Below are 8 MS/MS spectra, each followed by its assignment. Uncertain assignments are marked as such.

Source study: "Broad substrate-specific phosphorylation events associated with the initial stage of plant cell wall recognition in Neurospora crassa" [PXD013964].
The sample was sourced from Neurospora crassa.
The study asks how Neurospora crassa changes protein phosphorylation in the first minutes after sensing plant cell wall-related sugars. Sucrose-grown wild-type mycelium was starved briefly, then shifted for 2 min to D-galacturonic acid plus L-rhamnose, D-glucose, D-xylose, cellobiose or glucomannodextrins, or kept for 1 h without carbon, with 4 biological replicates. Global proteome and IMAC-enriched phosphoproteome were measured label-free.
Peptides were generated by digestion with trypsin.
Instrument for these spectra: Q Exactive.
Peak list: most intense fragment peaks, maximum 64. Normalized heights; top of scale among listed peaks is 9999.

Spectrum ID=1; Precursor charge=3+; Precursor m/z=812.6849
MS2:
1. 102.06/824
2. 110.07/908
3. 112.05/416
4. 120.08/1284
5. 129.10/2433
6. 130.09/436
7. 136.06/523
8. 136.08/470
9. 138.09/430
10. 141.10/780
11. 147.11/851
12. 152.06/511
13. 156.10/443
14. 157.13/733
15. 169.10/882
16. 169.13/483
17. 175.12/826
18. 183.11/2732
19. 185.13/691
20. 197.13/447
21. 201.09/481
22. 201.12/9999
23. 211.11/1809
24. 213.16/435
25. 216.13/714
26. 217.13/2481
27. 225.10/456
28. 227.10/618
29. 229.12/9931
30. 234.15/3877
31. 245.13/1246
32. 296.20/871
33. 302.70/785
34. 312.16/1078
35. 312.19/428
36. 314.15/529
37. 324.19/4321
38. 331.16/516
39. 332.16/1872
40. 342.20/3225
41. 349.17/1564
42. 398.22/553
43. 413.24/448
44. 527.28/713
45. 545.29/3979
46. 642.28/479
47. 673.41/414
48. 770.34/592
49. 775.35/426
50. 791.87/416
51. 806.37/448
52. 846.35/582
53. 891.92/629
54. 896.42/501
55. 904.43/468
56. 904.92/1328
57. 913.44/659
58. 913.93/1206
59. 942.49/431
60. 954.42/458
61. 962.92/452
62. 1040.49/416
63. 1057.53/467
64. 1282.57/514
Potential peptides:
#1 EVLAPFSMS[Phospho]HTN[Deamidated]GRT[Phospho]TPVDSK selected as M+1 (prob. 90%)
Share of listed intensity explained: 74%
Neutral mass: 2435.033 Da (M+1 peak)
Annotation: 102.06 -> a1 | 110.07 -> H immonium | 120.08 -> F immonium | 129.10 -> y1-H2O | 130.09 -> y1-NH3 | 141.10 -> AP-CO internal | 147.11 -> y1 | 157.13 -> LA-CO internal | 169.10 -> AP internal | 169.13 -> PV-CO internal | 185.13 -> LA internal | 197.13 -> PV internal | 201.12 -> a2 | 211.11 -> b2-H2O | 213.16 -> VL internal | 216.13 -> y2-H2O | 217.13 -> PF-CO internal | 229.12 -> b2 | 234.15 -> y2 | 245.13 -> PF internal | 312.16 -> PVD internal | 324.19 -> b3-H2O | 331.16 -> y3-H2O | 332.16 -> PFS internal | 342.20 -> b3 | 349.17 -> y3 | 413.24 -> b4 | 527.28 -> y5-H2O | 545.29 -> y5 | 962.92 -> y17-H3PO4++ | 1057.53 -> y10-H3PO4

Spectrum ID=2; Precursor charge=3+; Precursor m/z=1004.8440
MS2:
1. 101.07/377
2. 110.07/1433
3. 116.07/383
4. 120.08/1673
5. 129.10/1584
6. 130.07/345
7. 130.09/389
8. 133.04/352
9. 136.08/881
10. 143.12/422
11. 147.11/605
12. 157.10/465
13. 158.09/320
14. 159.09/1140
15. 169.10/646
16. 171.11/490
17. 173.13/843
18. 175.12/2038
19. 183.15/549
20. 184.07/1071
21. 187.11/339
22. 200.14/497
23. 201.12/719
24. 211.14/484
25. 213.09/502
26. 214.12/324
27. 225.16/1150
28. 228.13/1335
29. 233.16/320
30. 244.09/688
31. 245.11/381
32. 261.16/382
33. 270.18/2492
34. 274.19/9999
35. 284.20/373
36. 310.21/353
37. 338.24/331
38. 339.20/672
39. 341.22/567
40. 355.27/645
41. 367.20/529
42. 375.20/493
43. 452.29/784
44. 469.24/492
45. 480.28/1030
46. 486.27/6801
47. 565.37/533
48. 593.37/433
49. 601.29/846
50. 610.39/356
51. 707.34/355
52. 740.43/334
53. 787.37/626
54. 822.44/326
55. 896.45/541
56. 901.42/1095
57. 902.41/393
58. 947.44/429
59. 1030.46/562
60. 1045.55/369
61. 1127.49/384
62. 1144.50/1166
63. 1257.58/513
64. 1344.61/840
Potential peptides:
#1 VGLLNLFIQHTSC[Carbamidomethyl]ALSLNENWDPDVR selected as M+1 (prob. 98%)
Share of listed intensity explained: 77%
Neutral mass: 3011.510 Da (M+1 peak)
Annotation: 101.07 -> Q immonium | 110.07 -> H immonium | 120.08 -> F immonium | 129.10 -> a2 | 133.04 -> C(cam) immonium | 143.12 -> GL-CO internal | 157.10 -> b2 | 158.09 -> y1-NH3 | 159.09 -> W immonium | 171.11 -> GL internal | 173.13 -> LS-CO internal | 175.12 -> y1 | 200.14 -> LN-CO internal | 201.12 -> LS internal | 213.09 -> DP internal | 228.13 -> LN internal | 233.16 -> LF-CO internal | 244.09 -> NE internal | 261.16 -> LF internal | 270.18 -> b3 | 274.19 -> y2 | 284.20 -> GLL internal | 341.22 -> LLN internal | 375.20 -> NLF internal | 469.24 -> y4-NH3 | 480.28 -> b5-NH3 | 486.27 -> y4 | 593.37 -> b6-NH3 | 601.29 -> y5 | 610.39 -> b6 | 740.43 -> b7-NH3 | 787.37 -> y6 | 901.42 -> y7 | 1030.46 -> y8 | 1127.49 -> y9-NH3 | 1144.50 -> y9 | 1257.58 -> y10 | 1344.61 -> y11

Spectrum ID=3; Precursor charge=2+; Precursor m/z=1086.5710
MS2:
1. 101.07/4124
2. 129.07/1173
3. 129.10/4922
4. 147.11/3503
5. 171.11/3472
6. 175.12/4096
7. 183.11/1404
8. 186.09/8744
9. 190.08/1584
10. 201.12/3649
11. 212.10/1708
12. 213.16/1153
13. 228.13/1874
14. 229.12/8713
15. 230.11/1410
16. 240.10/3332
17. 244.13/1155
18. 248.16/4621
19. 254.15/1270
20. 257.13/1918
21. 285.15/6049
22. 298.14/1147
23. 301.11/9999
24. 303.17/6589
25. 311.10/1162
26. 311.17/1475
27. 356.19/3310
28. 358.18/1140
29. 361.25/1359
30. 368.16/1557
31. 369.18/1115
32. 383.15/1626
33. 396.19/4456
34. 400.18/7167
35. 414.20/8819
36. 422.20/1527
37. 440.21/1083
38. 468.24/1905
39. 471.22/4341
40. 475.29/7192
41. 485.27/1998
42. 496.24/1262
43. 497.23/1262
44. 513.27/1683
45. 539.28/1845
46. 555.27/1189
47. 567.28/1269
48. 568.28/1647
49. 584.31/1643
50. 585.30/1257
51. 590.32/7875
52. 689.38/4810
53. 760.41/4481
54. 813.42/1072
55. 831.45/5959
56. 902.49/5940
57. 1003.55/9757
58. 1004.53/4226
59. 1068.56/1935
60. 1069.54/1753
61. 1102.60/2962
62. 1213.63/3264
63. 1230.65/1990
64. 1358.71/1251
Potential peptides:
#1 LDGQVATQQQVTAAAVDNLTK selected as M+1 (prob. 99%)
Share of listed intensity explained: 75%
Neutral mass: 2171.127 Da (M+1 peak)
Annotation: 101.07 -> Q immonium | 129.10 -> y1-H2O | 147.11 -> y1 | 171.11 -> VA internal | 186.09 -> GQ internal | 201.12 -> a2 | 212.10 -> TQ-H2O internal | 228.13 -> QV internal | 229.12 -> b2 | 230.11 -> TQ internal | 244.13 -> TAA internal | 248.16 -> y2 | 257.13 -> QQ internal | 285.15 -> GQV internal | 301.11 -> DGQ internal | 356.19 -> QQV internal | 361.25 -> y3 | 396.19 -> b4-H2O | 400.18 -> DGQV internal | 414.20 -> b4 | 475.29 -> y4 | 485.27 -> a5 | 496.24 -> b5-NH3 | 513.27 -> b5 | 567.28 -> b6-NH3 | 584.31 -> b6 | 590.32 -> y5 | 689.38 -> y6 | 760.41 -> y7 | 813.42 -> b8 | 831.45 -> y8 | 902.49 -> y9 | 1003.55 -> y10 | 1069.54 -> b10 | 1102.60 -> y11 | 1213.63 -> y12-NH3 | 1230.65 -> y12 | 1358.71 -> y13

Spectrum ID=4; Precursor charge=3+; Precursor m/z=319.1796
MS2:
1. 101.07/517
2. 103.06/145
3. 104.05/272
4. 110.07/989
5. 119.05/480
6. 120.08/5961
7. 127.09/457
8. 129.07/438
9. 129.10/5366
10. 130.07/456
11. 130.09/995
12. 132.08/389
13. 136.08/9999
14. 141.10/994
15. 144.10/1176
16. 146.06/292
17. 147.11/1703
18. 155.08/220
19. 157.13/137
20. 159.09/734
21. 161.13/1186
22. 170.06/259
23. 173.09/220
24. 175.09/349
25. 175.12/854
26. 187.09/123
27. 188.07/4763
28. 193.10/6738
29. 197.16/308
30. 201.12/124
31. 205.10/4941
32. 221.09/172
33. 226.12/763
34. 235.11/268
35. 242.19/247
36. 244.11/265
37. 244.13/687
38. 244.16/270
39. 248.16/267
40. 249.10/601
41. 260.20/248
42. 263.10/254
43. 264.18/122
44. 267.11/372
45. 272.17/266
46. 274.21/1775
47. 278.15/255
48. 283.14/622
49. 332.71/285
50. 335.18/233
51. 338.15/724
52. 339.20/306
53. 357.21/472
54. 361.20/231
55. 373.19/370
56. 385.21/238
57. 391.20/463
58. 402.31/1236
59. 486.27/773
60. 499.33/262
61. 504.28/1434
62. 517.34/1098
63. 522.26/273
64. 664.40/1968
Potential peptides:
#1 AGYFDK[Methyl]LK (prob. 70%)
#2 another sequence or form (prob. 30%)
Neutral mass: 954.517 Da
Annotation: 101.07 -> a2 | 120.08 -> F immonium | 129.07 -> b2 | 129.10 -> y1-H2O | 130.09 -> y1-NH3 | 136.08 -> Y immonium | 147.11 -> y1 | 242.19 -> y2-H2O | 260.20 -> y2 | 332.71 -> y5++ | 402.31 -> y3 | 499.33 -> y4-H2O | 517.34 -> y4 | 664.40 -> y5

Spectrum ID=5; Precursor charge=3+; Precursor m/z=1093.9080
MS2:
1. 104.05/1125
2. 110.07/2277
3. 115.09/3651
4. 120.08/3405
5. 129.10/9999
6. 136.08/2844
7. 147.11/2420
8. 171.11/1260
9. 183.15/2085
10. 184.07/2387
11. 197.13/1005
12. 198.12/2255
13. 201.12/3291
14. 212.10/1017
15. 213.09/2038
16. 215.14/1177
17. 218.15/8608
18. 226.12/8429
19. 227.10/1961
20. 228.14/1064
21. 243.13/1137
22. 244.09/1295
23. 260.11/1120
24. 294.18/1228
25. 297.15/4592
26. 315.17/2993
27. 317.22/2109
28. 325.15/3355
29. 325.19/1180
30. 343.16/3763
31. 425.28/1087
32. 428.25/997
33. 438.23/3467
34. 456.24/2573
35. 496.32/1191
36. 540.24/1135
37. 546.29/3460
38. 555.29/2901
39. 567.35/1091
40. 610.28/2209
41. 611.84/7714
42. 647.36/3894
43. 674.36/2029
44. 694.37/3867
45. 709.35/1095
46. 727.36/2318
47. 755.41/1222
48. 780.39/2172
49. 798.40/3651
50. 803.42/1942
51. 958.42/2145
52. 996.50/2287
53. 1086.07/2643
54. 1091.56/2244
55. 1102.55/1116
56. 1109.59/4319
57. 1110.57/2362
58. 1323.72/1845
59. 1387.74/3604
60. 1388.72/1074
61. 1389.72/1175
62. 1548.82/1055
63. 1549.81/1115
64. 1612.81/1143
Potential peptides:
#1 EGGVLGDVAPTILAAMGLPQPAEM[Oxidation]TGQNLLVKA selected as M+2 (prob. 70%)
#2 EGGVLGDVAPTILAAMGLPQ[Deamidated]PAEM[Oxidation]TGQNLLVKA selected as M+1 (prob. 15%)
#3 another sequence or form (prob. 15%)
A deamidated peptide is hard to tell from a heavier isotope of the unmodified one.
Neutral mass: 3278.702 Da (M+2 peak)
Annotation for the first candidate: 104.05 -> M immonium | 201.12 -> y2-NH3 | 218.15 -> y2 | 244.09 -> b3 | 260.11 -> AMG internal | 297.15 -> QPA internal | 315.17 -> a4 | 317.22 -> y3 | 325.15 -> b4-H2O | 343.16 -> b4 | 425.28 -> PTIL internal | 428.25 -> a5 | 438.23 -> b5-H2O | 456.24 -> b5 | 496.32 -> PTILA internal | 567.35 -> PTILAA internal | 610.28 -> b7-H2O | 694.37 -> y13++ | 709.35 -> b8-H2O | 727.36 -> b8 | 780.39 -> b9-H2O | 798.40 -> b9 | 996.50 -> b11 | 1091.56 -> b12-H2O | 1109.59 -> b12 | 1323.72 -> y13-CH4SO | 1387.74 -> y13 | 1612.81 -> y15

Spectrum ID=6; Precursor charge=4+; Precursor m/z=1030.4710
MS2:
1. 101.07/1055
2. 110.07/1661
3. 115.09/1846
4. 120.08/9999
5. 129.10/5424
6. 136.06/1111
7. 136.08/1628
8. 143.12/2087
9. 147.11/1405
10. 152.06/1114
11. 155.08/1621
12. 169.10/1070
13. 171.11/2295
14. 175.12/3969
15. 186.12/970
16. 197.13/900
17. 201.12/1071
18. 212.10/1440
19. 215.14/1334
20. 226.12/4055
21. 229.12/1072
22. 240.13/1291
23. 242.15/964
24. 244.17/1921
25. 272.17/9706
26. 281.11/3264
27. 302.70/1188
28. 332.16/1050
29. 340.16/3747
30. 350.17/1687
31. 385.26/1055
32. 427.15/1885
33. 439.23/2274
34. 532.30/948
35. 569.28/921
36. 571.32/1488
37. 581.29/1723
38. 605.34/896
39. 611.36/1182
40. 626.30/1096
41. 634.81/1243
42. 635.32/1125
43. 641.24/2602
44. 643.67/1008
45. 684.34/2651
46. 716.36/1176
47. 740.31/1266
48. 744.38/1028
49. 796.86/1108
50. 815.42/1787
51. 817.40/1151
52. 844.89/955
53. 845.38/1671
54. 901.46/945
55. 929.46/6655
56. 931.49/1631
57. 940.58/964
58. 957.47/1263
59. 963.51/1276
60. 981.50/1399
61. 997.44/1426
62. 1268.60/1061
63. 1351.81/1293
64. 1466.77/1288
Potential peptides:
#1 VRNPNYANPQNVVPSNSGPGPNGPPPPNAMMHFNNS[Phospho]PR selected as M+2 (prob. 90%)
Share of listed intensity explained: 47%
Neutral mass: 4117.855 Da (M+2 peak)
Annotation: 101.07 -> Q immonium | 110.07 -> H immonium | 120.08 -> b2-NH3++ | 136.08 -> Y immonium | 175.12 -> y1 | 212.10 -> GPG internal | 272.17 -> y2 | 340.16 -> NPQ internal | 439.23 -> PQNV internal | 569.28 -> y5-H3PO4 | 626.30 -> b11-NH3++ | 634.81 -> b11++ | 684.34 -> b12++ | 716.36 -> y6-H3PO4 | 744.38 -> b6 | 815.42 -> b7 | 817.40 -> b15-NH3++ | 844.89 -> y15-H3PO4++ | 901.46 -> a8 | 929.46 -> b8 | 1268.60 -> b11 | 1466.77 -> b13

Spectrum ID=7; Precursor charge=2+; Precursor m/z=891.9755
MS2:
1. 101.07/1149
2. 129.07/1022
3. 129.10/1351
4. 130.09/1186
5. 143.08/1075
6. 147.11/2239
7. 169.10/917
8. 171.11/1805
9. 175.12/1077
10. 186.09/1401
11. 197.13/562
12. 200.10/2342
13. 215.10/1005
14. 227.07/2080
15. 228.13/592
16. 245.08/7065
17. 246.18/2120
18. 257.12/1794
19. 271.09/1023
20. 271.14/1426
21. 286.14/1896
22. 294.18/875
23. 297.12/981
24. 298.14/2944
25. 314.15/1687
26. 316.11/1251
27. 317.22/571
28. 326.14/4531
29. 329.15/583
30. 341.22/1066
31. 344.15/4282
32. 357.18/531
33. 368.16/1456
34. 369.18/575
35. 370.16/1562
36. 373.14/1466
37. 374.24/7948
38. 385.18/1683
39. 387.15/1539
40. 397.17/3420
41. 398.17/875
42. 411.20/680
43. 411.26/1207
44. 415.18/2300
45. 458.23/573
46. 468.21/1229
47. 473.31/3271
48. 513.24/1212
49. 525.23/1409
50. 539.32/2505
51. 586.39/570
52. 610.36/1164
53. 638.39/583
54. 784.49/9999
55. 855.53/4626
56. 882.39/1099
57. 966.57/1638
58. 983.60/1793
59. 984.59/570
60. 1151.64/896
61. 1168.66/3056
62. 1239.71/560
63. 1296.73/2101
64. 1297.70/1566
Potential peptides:
#1 EDVAAGAGQQAPTLVGAVK selected as M+1 (prob. 99%)
Share of listed intensity explained: 80%
Neutral mass: 1781.936 Da (M+1 peak)
Annotation: 101.07 -> Q immonium | 129.07 -> AG internal | 129.10 -> y1-H2O | 130.09 -> y1-NH3 | 143.08 -> AA internal | 147.11 -> y1 | 169.10 -> AP internal | 171.11 -> VA internal | 186.09 -> GQ internal | 200.10 -> QA internal | 215.10 -> DV internal | 227.07 -> b2-H2O | 228.13 -> VGA internal | 245.08 -> b2 | 246.18 -> y2 | 257.12 -> QQ internal | 271.14 -> AAGA internal | 286.14 -> DVA internal | 314.15 -> GQQ internal | 317.22 -> y3 | 326.14 -> b3-H2O | 341.22 -> LVGA internal | 344.15 -> b3 | 357.18 -> DVAA internal | 374.24 -> y4 | 385.18 -> AGQQ internal | 397.17 -> b4-H2O | 411.26 -> PTLV internal | 415.18 -> b4 | 468.21 -> b5-H2O | 473.31 -> y5 | 525.23 -> b6-H2O | 539.32 -> PTLVGA internal | 586.39 -> y6 | 784.49 -> y8 | 855.53 -> y9 | 966.57 -> y10-NH3 | 983.60 -> y10 | 1151.64 -> y12-NH3 | 1168.66 -> y12 | 1239.71 -> y13 | 1296.73 -> y14

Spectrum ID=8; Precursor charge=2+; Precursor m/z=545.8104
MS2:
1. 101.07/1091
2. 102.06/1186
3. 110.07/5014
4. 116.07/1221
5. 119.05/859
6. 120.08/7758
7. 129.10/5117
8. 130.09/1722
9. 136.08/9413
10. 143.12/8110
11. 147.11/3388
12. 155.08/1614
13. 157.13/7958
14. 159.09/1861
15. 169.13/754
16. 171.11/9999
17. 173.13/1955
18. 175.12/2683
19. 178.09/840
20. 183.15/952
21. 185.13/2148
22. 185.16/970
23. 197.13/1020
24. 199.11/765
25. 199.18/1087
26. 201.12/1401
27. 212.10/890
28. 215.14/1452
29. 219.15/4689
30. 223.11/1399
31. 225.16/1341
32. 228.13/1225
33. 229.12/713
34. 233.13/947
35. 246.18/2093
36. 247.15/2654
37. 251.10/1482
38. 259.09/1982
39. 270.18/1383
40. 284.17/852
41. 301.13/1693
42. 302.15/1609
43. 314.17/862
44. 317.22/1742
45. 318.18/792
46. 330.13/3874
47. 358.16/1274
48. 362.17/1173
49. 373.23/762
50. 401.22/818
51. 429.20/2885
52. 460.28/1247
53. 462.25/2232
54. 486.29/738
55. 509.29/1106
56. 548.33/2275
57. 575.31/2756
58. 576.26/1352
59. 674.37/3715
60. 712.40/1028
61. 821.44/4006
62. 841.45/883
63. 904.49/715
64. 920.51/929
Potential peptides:
#1 VAVFVDE[Methyl]AVK (prob. 90%)
Share of listed intensity explained: 45%
Neutral mass: 1089.606 Da
Annotation: 120.08 -> F immonium | 129.10 -> y1-H2O | 130.09 -> y1-NH3 | 143.12 -> a2 | 147.11 -> y1 | 171.11 -> b2 | 246.18 -> y2 | 270.18 -> b3 | 314.17 -> E[Methyl]AV internal | 317.22 -> y3 | 318.18 -> AVF internal | 330.13 -> DE[Methyl]A internal | 358.16 -> VDE[Methyl] internal | 362.17 -> FVD internal | 429.20 -> VDE[Methyl]A internal | 460.28 -> y4 | 575.31 -> y5 | 674.37 -> y6 | 821.44 -> y7 | 920.51 -> y8